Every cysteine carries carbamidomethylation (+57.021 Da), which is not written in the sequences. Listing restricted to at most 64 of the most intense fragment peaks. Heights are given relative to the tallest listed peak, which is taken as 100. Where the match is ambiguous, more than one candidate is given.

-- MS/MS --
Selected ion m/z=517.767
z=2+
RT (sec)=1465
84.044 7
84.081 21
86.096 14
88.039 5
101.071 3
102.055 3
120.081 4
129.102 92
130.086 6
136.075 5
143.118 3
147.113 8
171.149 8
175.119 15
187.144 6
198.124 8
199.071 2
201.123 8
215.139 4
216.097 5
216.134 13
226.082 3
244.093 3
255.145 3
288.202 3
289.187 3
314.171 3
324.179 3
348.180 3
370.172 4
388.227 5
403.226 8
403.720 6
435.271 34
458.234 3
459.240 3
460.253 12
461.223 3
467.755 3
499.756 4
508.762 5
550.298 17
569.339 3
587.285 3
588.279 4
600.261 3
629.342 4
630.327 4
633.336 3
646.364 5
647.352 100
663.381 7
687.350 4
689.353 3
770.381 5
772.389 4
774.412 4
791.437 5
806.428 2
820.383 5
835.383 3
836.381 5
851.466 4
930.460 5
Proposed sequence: DGSKPN[Deamidated]FLR, high
Molecular formula: C45H71N13O15; Calculated monoisotopic mass: 1033.5193 Da; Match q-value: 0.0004; Measured neutral mass: 1033.519 Da; Stretches of unproven order: G2-S3
Interpreted peaks: 84.081 is Imm-K-NH3 | 86.096 is Imm-L/I | 88.039 is a1 | 120.081 is Imm-F | 175.119 is y1 | 198.124 is int. SK-H2O | 216.134 is int. SK | 288.202 is y2 | 324.179 is y5++ | 370.172 is b4-H2O | 388.227 is y6++ | 435.271 is y3 | 460.253 is y8++ | 508.762 is precursor-H2O++ | 550.298 is y4 | 600.261 is b6 | 630.327 is y5-NH3 | 647.352 is y5

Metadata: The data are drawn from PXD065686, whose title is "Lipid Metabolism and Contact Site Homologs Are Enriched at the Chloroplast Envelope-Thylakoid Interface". Taxonomy: Lathyrus oleraceus. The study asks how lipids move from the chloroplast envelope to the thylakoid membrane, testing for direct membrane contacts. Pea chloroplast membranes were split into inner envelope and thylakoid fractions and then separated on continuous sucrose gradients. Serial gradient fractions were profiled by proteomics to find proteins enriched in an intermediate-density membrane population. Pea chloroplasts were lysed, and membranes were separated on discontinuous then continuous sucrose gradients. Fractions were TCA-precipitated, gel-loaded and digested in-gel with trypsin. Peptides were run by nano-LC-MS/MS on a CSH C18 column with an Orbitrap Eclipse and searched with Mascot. The proteins underwent trypsin digestion. Instrument: Orbitrap Eclipse.